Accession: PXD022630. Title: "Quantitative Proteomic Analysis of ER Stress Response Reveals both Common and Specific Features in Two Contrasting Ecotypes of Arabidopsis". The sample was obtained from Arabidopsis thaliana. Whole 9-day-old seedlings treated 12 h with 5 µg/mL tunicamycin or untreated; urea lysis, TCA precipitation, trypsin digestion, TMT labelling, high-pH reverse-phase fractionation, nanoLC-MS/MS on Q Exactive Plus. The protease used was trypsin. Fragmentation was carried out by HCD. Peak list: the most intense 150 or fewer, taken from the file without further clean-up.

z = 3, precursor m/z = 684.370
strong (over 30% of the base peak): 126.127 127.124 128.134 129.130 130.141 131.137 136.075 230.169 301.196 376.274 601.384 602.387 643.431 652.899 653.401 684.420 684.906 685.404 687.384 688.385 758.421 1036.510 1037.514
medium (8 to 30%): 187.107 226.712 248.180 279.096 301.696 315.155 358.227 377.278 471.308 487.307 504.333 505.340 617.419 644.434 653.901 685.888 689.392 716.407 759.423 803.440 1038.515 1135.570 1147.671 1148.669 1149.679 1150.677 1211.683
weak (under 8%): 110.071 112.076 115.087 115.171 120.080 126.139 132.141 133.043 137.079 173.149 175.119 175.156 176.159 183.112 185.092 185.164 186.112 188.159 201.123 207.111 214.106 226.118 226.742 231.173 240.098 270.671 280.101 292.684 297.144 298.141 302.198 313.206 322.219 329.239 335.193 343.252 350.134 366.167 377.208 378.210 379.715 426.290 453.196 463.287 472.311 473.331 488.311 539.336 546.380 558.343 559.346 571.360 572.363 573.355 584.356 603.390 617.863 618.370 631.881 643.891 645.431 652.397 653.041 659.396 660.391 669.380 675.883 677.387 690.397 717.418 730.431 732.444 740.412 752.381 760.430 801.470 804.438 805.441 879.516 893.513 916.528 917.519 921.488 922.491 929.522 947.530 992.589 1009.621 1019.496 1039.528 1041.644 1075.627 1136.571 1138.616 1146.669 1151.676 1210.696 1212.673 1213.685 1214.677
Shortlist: {"[TMT6plex]-QISEAYDVLSDPQK[TMT6plex]": "confident"}
Elemental formula: C85[13C]8H149N19[15N]2O30
Monoisotopic mass: 2050.0988 Da
Bond coverage: 13 of 13
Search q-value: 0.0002
Observed mass: 2050.088 Da
Annotation:
126.127	reporter ion
127.124	reporter ion
128.134	reporter ion
129.130	reporter ion
130.141	reporter ion
131.137	reporter ion
132.141	reporter ion isotope
136.075	immonium Y
137.079	immonium Y isotope
183.112	int IS-H2O
201.123	int IS
226.118	int PQ
230.169	cleaved tag
231.173	cleaved tag isotope
279.096	int YD
280.101	int YD isotope
292.684	y3-NH3++
301.196	y3++
301.696	y3++ isotope
302.198	y3++ 2nd isotope
350.134	int AYD
358.227	b1
376.274	y1
377.278	y1 isotope
471.308	b2
472.311	b2 isotope
487.307	y2-NH3
488.311	y2-NH3 isotope
504.333	y2
505.340	y2 isotope
558.343	b3
559.346	b3 isotope
584.356	y3-NH3
601.384	y3
602.387	y3 isotope
603.390	y3 2nd isotope
659.396	a4
660.391	a4 isotope
669.380	b4-H2O
687.384	b4
688.385	b4 isotope
689.392	b4 2nd isotope
690.397	b4 3rd isotope
716.407	y4
717.418	y4 isotope
730.431	a5
740.412	b5-H2O
758.421	b5
759.423	b5 isotope
760.430	b5 2nd isotope
803.440	y5
804.438	y5 isotope
805.441	y5 2nd isotope
916.528	y6
917.519	y6 isotope
921.488	b6
922.491	b6 isotope
1036.510	b7
1037.514	b7 isotope
1038.515	b7 2nd isotope
1039.528	b7 3rd isotope
1135.570	b8
1136.571	b8 isotope